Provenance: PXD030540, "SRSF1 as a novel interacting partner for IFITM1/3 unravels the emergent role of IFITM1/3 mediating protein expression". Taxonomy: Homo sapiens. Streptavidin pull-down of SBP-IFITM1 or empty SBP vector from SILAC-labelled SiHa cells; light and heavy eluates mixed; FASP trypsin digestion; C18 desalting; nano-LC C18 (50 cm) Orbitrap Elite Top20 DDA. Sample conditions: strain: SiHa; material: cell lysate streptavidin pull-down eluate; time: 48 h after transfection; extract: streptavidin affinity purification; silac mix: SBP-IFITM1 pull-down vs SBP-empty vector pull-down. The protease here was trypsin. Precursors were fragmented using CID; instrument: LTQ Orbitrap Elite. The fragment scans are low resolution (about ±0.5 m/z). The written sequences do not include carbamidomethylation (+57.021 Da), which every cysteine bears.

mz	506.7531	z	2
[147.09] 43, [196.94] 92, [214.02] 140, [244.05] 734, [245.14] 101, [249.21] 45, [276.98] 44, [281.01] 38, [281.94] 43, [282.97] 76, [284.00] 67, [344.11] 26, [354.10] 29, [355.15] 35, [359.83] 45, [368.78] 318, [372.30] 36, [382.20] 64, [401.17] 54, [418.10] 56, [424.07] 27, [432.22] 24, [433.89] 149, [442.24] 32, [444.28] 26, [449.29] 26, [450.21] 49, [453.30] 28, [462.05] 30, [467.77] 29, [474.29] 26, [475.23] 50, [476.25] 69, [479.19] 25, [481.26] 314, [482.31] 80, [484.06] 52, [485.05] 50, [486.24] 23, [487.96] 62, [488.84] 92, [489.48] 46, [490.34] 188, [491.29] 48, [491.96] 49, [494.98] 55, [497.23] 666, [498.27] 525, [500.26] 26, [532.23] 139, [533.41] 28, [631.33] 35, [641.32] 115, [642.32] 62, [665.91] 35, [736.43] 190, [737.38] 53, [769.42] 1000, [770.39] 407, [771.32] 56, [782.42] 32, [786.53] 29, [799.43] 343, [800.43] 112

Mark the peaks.
147.09: y1 +Q | 244.05: y2 +P | 372.30: y3 +Q | 532.23: y4 +C | 631.33: y5 +V | 799.43: y7 +PA | 214.02: b2 +GR | 382.20: b4 +PA | 481.26: b5 +V | 641.32: b6 +C | 769.42: b7 +Q | 433.89: b8^2+ +P | 355.15: y3-NH3 | 453.30: a5 | 482.31: b5 13C | 533.41: y4 13C | 642.32: b6 13C | 770.39: b7 13C | 800.43: y7 13C

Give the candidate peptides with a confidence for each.
GRPAVCQPQ
Est. probability: 99%
Alternative assignments: none

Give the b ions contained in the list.
b2, b4, b5, b6, b7 and b8.

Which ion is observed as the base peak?
That peak, m/z 769.42, is b7: the first 7 residues (GRPAVCQ), charge 1+.

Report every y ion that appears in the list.
y1, y2, y3, y4, y5 and y7.

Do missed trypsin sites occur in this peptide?
Missed sites: 0.